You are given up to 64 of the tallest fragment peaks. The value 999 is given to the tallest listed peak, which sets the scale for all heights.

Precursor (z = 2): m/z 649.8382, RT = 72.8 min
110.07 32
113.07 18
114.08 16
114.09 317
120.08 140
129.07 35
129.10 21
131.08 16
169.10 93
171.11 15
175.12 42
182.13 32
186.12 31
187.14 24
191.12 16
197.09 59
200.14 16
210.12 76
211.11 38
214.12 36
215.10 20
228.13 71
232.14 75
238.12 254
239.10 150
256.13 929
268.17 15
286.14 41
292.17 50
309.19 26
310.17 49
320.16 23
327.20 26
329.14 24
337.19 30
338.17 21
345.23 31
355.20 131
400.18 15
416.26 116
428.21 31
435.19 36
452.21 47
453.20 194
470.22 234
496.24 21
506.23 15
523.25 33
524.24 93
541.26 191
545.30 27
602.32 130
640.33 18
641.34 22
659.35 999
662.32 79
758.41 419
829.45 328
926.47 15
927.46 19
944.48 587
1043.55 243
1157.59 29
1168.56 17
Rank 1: [Acetyl]-VNVDAVGGEALGR
Probability: 0.40
Observed mass: 1297.662 Da
Interpreted peaks:
110.07 32 n/a
113.07 18 n/a
114.08 16 n/a
114.09 317 a_1
120.08 140 n/a
129.07 35 n/a
129.10 21 n/a
131.08 16 n/a
169.10 93 n/a
171.11 15 internal-AV
175.12 42 y_1
182.13 32 n/a
186.12 31 internal-NV-CO
187.14 24 n/a
191.12 16 n/a
197.09 59 n/a
200.14 16 n/a
210.12 76 n/a
211.11 38 n/a
214.12 36 internal-NV
215.10 20 internal-VD
228.13 71 a_2
232.14 75 y_2
238.12 254 b_2-H2O
239.10 150 b_2-NH3
256.13 929 b_2
268.17 15 n/a
286.14 41 internal-VDA
292.17 50 n/a
309.19 26 n/a
310.17 49 n/a
320.16 23 n/a
327.20 26 a_3
329.14 24 internal-NVD
337.19 30 b_3-H2O
338.17 21 b_3-NH3
345.23 31 y_3
355.20 131 b_3
400.18 15 internal-NVDA
416.26 116 y_4
428.21 31 n/a
435.19 36 n/a
452.21 47 b_4-H2O
453.20 194 b_4-NH3
470.22 234 b_4
496.24 21 n/a
506.23 15 n/a
523.25 33 b_5-H2O
524.24 93 b_5-NH3
541.26 191 b_5
545.30 27 y_5
602.32 130 y_6
640.33 18 b_6
641.34 22 n/a
659.35 999 y_7
662.32 79 n/a
758.41 419 y_8
829.45 328 y_9
926.47 15 y_10-H2O
927.46 19 n/a
944.48 587 y_10
1043.55 243 y_11
1157.59 29 y_12
1168.56 17 n/a

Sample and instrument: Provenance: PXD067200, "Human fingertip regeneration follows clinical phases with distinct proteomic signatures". Sampled organism(s): Homo sapiens. Sample conditions: material: wound fluid; clinical group: fingertip amputation wound; treatment: silicone finger cap. Digestion was done with trypsin. Analysis was carried out on Q Exactive HF.